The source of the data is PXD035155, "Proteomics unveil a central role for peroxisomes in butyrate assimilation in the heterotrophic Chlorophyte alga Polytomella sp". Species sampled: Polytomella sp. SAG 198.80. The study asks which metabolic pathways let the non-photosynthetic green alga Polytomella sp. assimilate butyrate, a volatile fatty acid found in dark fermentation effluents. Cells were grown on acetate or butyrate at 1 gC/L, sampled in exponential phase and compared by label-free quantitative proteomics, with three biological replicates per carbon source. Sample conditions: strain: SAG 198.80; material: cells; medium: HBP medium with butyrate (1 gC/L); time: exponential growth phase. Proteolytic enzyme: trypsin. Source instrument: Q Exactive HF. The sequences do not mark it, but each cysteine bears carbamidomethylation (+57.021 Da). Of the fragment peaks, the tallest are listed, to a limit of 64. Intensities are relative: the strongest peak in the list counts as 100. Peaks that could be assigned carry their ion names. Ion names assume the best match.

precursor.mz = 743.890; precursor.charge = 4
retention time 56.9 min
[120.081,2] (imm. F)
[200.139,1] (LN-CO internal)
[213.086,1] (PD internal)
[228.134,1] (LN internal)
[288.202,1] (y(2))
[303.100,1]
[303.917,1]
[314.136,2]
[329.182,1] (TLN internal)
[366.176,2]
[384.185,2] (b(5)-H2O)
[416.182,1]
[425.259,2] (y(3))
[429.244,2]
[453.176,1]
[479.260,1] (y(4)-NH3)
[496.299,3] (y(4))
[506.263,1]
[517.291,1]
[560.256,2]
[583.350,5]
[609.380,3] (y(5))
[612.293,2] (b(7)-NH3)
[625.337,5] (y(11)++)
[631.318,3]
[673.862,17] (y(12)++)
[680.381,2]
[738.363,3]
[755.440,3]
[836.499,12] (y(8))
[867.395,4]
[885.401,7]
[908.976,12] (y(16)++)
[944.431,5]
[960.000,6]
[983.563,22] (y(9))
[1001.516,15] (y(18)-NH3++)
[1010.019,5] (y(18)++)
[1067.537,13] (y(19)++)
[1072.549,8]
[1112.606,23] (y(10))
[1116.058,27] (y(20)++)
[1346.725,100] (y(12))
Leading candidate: AGATTLNIPDTTGWNLPHEFGGLIAHLR
Certainty: very likely
Modified residues: none
Theoretical neutral mass: 2971.5304 Da
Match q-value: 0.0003
Residues the ladder does not order: A1-I8, G13-L16, G21-L23, L27-R28